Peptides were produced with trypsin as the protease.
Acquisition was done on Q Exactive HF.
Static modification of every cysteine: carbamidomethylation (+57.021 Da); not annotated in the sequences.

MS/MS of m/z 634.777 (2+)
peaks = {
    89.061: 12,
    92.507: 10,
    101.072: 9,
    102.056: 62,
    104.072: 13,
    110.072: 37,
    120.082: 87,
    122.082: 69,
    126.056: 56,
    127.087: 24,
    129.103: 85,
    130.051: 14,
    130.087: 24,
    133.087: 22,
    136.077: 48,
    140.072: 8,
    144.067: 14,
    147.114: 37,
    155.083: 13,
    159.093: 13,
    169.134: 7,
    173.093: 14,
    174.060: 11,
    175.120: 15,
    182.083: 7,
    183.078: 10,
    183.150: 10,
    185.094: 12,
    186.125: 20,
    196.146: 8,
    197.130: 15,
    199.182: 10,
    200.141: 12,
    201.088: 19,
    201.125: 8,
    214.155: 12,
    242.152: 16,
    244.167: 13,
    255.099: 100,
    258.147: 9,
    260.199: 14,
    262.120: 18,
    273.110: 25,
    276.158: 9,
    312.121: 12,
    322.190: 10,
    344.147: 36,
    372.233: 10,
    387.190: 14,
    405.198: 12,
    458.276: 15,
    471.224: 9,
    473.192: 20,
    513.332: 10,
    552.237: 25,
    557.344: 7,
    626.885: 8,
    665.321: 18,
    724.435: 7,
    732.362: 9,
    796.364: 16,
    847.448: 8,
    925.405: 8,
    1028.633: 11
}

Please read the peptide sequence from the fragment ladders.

The precursor appears at m/z 634.777 with charge 2+; its neutral mass is 1267.539 Da.

The y ladder begins at 19.018 (water plus a proton) and is read from the C-terminus:
y1 147.114: +128.096 = K
y2 276.158: +129.044 = E
y3 405.198: +129.040 = E
y4 552.237: +147.039 = M(+15.99)
y5 665.321: +113.084 = L/I
y6 796.364: +131.043 = M
y7 925.405: +129.041 = E
Delta (MH+ - last y): 343.14 = a gap, left open

b ladder (N-terminus first), start = proton (1.007):
b1 144.067: +143.060 = T with the terminal +42.01
b2 273.110: +129.043 = E
b3 344.147: +71.037 = A
b4 473.192: +129.045 = E

Peptide match (ac)-TEAEMLM(ox)EEK; calc. mass 1267.531 Da. The steps do not tell L from I, so the letters chosen there are not shown by the ladders.

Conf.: 0.99
Annotation: imm E (102.056), y1-H2O (129.103), y1-NH3 (130.087), b1 (144.067), y1 (147.114), b2-H2O (255.099), y2-H2O (258.147), b2 (273.110), y2 (276.158), b3 (344.147), y3-H2O (387.190), y3 (405.198), b4 (473.192), y4 (552.237), y5 (665.321), y6-CH4SO (732.362), y6 (796.364), y7 (925.405)